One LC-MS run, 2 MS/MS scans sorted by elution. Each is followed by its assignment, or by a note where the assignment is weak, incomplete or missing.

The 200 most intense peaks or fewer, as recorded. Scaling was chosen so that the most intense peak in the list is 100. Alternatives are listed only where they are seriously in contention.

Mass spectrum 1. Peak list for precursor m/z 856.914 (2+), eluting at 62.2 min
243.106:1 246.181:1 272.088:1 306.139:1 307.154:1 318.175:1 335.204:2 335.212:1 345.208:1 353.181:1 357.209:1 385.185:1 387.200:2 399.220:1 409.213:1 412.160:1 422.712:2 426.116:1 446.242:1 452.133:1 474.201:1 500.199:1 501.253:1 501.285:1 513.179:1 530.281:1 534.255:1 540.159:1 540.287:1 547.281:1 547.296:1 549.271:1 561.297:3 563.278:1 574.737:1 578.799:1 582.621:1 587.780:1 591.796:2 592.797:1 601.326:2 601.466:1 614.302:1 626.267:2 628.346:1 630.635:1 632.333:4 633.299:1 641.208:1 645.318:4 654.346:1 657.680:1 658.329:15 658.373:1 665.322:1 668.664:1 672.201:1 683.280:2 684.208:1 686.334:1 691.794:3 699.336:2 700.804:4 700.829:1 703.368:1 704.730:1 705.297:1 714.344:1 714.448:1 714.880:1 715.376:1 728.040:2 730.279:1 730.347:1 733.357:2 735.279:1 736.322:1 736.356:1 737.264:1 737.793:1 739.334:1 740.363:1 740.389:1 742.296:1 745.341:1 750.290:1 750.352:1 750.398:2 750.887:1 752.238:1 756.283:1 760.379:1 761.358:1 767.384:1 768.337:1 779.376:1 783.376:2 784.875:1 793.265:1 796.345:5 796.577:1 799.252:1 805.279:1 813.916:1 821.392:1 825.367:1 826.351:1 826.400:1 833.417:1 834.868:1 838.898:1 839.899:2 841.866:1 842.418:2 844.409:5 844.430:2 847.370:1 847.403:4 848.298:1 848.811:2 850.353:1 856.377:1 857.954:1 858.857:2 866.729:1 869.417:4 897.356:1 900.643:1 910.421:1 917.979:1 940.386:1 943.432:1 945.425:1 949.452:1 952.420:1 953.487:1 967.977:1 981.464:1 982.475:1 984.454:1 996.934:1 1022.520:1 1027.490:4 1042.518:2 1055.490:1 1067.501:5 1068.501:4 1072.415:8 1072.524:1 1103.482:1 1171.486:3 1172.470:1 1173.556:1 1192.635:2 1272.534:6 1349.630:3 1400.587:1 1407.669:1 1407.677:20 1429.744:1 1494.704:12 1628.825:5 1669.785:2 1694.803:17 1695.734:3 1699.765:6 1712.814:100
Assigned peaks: 306.139 is b3+, 385.185 is b4-H2O+, 422.712 is y7++, 645.318 is b6+, 658.329 is y6+, 714.344 is b7-H2O+, 750.352 is internal-PELSHW, 783.376 is y14++, 826.400 is y7-H2O+, 844.409 is y7+, 869.417 is b8+, 981.464 is y8+, 1027.490 is a9+, 1055.490 is b9+, 1407.677 is y12+, 1494.704 is y13+, 1712.814 is parent+
Top hit: FASPELSHWPTPMGR, probability 99%

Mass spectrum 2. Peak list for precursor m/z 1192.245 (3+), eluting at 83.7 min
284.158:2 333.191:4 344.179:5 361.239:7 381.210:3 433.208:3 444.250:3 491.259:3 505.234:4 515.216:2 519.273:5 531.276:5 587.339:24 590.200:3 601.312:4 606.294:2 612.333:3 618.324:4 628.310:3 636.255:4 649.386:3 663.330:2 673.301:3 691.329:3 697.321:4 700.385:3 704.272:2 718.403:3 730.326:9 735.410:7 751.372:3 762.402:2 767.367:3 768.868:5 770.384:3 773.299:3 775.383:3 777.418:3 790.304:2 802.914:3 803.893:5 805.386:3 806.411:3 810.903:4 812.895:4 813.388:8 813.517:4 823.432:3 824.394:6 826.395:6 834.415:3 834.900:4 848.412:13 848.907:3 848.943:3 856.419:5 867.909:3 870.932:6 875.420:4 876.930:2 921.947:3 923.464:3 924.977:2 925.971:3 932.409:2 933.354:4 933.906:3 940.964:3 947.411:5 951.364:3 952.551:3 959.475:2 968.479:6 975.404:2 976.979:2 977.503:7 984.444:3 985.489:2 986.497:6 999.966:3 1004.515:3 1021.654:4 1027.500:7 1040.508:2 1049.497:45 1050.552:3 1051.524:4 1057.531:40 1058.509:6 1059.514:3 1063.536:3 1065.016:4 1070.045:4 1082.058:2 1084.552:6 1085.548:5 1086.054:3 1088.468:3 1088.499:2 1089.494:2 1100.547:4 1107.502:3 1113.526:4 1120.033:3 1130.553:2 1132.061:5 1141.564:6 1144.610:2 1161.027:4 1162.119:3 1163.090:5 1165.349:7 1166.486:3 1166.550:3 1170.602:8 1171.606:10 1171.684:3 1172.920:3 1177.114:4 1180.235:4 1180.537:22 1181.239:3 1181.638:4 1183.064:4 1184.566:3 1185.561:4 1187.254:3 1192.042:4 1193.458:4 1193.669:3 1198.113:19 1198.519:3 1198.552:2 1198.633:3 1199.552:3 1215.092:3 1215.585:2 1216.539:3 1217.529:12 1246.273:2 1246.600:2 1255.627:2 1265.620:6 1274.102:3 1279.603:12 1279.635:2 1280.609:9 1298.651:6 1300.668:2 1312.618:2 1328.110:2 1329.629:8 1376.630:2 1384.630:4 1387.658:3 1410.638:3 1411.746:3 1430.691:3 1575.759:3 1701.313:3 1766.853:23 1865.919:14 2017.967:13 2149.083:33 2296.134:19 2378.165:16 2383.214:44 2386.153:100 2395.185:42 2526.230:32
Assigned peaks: 344.179 is internal-TIE, 361.239 is y3+, 587.339 is y5+, 735.410 is b7+, 768.868 is b15-NH3++, 803.893 is b16-H2O++, 812.895 is b16++, 848.412 is b17++, 848.907 is b17++ iso1, 875.420 is b18-NH3++, 976.979 is b20++, 1027.500 is b21++, 1049.497 is y9+, 1180.537 is y10+, 1198.113 is b24++, 1279.603 is y11+, 1280.609 is y11+ iso1, 1766.853 is b18+, 1865.919 is b19+, 2149.083 is b22-H2O+, 2296.134 is b23+, 2378.165 is b24-NH3+, 2395.185 is b24+, 2526.230 is b25+
Top hit: VSHQAVLSVDETGTEAAAVSTIEVMPM(ox)SMPETIK, probability 55%; alternatively VSHQAVLSVDETGTEAAAVSTIEVMPMSM(ox)PETIK, probability 35%

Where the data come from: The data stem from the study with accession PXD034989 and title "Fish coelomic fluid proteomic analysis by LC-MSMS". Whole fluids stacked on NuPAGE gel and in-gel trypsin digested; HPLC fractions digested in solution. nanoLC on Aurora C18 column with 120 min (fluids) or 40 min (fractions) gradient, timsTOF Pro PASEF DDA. The peptides result from digestion with trypsin. These spectra were measured on timsTOF Pro.